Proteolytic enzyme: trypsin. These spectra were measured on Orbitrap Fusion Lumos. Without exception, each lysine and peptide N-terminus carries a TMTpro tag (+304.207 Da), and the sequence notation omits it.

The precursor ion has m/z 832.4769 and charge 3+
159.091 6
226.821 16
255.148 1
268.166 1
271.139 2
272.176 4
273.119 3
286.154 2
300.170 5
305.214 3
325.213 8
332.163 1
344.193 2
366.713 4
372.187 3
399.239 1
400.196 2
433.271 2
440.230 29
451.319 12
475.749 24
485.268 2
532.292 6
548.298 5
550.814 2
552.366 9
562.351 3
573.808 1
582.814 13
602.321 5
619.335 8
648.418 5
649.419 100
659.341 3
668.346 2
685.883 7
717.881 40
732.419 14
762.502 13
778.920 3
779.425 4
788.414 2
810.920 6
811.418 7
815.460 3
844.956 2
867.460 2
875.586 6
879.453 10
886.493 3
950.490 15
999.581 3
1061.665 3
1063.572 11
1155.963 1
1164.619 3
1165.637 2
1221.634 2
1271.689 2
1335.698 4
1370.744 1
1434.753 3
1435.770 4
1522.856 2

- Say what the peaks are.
    159.091 Imm-W
  271.139 internal-GNV
  272.176 internal-WL-CO
  273.119 internal-TGN
  286.154 internal-VW
  300.170 internal-WL
  305.214 tag ion
  325.213 y3^2
  332.163 internal-ALM[Oxidation]
  372.187 internal-TGNV
  399.239 internal-VWL
  400.196 internal-NVW
  433.271 b1
  451.319 y1
  548.298 b2
  552.366 y2
  619.335 b3
  649.419 y3
  732.419 b4
  762.502 y4
  815.460 b5-CH4SO
  875.586 y5
  879.453 b5
  886.493 b6-CH4SO
  950.490 b6
  999.581 b7-CH4SO
  1061.665 y6
  1063.572 b7
  1164.619 b8
  1221.634 b9
  1271.689 b10-CH4SO
  1434.753 b11

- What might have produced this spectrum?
  QDALM[Oxidation]ALTGNVWLIPTK
P(correct): 99%

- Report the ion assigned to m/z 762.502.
  m/z 762.502, ion y4, the last 4 residues (IPTK), charge 1+.

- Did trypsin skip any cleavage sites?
  Count: 0.

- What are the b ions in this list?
  b1, b2, b3, b4, b5, b6, b7, b8, b9 and b11.

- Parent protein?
  NADH dehydrogenase I chain G (nuoG, Q6MIR8), residues 408 to 424.